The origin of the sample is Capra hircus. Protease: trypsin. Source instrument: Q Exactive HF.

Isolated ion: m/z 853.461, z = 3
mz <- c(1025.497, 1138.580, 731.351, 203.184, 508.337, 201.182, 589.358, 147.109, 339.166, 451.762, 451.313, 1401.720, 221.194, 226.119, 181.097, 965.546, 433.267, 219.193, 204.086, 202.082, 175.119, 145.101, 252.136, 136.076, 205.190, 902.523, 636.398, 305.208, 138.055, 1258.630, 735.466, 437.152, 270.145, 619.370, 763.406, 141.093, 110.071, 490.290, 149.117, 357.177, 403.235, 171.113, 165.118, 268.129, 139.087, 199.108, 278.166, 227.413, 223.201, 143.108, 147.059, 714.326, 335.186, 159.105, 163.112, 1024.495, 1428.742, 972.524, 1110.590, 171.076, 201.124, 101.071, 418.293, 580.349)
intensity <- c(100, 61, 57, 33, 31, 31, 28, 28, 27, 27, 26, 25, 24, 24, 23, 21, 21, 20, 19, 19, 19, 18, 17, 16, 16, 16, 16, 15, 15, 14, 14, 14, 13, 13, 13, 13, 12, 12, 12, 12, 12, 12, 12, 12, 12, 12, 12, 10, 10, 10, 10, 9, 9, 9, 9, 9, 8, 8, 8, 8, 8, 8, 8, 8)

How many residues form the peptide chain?
It has 18 residues.

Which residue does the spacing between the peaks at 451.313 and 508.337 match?
The gap is 57.024, which matches glycine (G), residue mass 57.021.

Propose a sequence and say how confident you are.
  [+304.2054]-QGVC[+71.0371]FDIPTASVTEVQGK[+304.2054] (good, 90%)

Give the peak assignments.
imm. Q: 101.07
int. PTA: 270.15
intact tag: 305.21
int. EVQ-H2O: 339.17
int. EVQ: 357.18
b(1): 433.27
y(1): 451.31
b(2): 490.29
y(2): 508.34
b(3): 589.36
y(3)-NH3: 619.37
y(3): 636.40
y(4): 735.47
b(4): 763.41
y(6): 965.55
b(6): 1025.50
a(7): 1110.59
b(7): 1138.58

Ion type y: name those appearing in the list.
y1, y2, y3, y4 and y6.

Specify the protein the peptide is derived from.
Nucleolar RNA helicase 2 (DDX21, A0A452DKJ9), residues 650 to 667.